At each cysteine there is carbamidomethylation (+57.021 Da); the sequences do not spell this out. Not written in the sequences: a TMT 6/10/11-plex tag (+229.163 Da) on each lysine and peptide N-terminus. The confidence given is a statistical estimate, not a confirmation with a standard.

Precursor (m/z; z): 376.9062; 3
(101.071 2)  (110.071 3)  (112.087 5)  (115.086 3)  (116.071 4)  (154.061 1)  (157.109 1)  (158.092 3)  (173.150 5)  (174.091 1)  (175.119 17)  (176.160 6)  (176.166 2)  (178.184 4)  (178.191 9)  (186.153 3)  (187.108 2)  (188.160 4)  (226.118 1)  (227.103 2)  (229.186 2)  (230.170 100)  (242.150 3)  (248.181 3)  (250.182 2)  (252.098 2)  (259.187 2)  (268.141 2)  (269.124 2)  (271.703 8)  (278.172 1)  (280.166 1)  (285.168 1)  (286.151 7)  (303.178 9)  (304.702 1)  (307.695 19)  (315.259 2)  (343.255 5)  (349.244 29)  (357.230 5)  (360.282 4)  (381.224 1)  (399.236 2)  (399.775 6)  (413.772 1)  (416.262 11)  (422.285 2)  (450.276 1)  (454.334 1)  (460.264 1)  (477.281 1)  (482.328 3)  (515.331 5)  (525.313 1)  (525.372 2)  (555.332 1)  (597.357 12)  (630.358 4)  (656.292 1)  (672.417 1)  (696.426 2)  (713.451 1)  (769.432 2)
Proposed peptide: LRDVLQR
Confidence: 99%
Molecular formula: C46[13C]4H90N15[15N]O13
Calculated mass: 1127.6978 Da
Mass error: -0.9 ppm
Explained intensity: 62%
Bond coverage: 6 of 6
Neutral mass: 1127.697 Da
What each peak is:
ion	m/z
y1 +R	175.119
y2 +Q	303.178
y3 +L	416.262
y4 +V	515.331
y5 +D	630.358
b1 +L	343.255
b2²⁺ +R	250.182
b3²⁺ +D	307.695
b4 +V	713.451
b4²⁺	357.230
b5²⁺ +L	413.772
y1-H2O	157.109
y1-NH3	158.092
y2-H2O	285.168
y2-NH3	286.151
y3-NH3	399.236
y6-NH3	769.432
b2-NH3	482.328
b3-NH3	597.357
b4-NH3	696.426
a1	315.259
imm. Q	101.071
imm. R-NH3	112.087
intact tag	230.170

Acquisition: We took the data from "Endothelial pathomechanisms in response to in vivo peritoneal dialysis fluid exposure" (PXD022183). Sample origin: Homo sapiens. The study examines how exposure to conventional glucose-based peritoneal dialysis fluid changes the proteome of peritoneal vascular endothelium. Omental arterioles were micro-dissected from biopsies of children on peritoneal dialysis and of age-matched controls with normal renal function, then compared by TMT multiplexed proteomics; a parallel in vitro endothelial cell model tested dialysis fluid with and without alanyl-glutamine. Proteolysis was carried out with trypsin. Acquisition: HCD on Q Exactive.